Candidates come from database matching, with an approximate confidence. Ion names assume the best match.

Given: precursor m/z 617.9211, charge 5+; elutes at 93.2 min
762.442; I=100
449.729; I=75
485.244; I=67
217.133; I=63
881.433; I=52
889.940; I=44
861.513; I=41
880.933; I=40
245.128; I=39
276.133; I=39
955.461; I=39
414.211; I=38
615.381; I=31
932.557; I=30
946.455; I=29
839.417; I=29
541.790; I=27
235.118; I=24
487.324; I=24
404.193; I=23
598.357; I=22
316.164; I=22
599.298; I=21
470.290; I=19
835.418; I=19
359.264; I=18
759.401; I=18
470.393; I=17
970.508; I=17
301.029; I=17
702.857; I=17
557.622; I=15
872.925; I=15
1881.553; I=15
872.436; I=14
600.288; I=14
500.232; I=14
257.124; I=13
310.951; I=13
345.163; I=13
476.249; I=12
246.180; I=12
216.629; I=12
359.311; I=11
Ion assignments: 246.180 y2 +VK | 359.264 y3 +L | 487.324 y4 +Q | 615.381 y5 +Q | 762.442 y6 +F | 861.513 y7 +V | 932.557 y8 +A | 235.118 b2 +HP | 500.232 b4 +QH | 599.298 b5 +V | 414.211 b7++ +VE | 449.729 b8++ +A | 485.244 b9++ +A | 541.790 b10++ +L | 702.857 b14++ | 759.401 b15++ +I | 839.417 b16++ +C[Carbamidomethyl] | 889.940 b17++ +T | 955.461 b18++ +M | 470.290 y4-NH3 | 598.357 y5-NH3 | 345.163 b3-H2O | 881.433 b8-NH3 | 476.249 b9-H2O++ | 880.933 b17-H2O++ | 946.455 b18-H2O++ | 217.133 int(PF-CO) | 245.128 int(PF) | 257.124 int(QQ) | 276.133 int(FQ) | 316.164 int(PFA) | 404.193 int(FQQ)
Candidate peptides: {"HPQHVVEAALAGGHIC[Carbamidomethyl]TMPFAVFQQLVK": "99%"}
Modifications: carbamidomethylation on C16; Chemical formula: C140H217N39O36S2; Calculated monoisotopic mass: 3084.5790 Da; Residues whose order the peaks leave open: H1-P2, Q3-H4, V6-E7, A11-H14, P19-F20, V27-K28

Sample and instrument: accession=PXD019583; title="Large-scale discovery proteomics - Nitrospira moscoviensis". The origin of the sample is Nitrospira moscoviensis. The sample: run type: fraction series; strain: M-1; genome: NZ_CP011801.1; material: cells; medium: NOB mineral salts medium with nitrite; setting: membrane bioreactor, steady state; extract: soluble protein fraction, high pH reversed-phase fractionated; fraction: high pH fraction 8. The digest was prepared with trypsin. The peptides were measured on Q Exactive.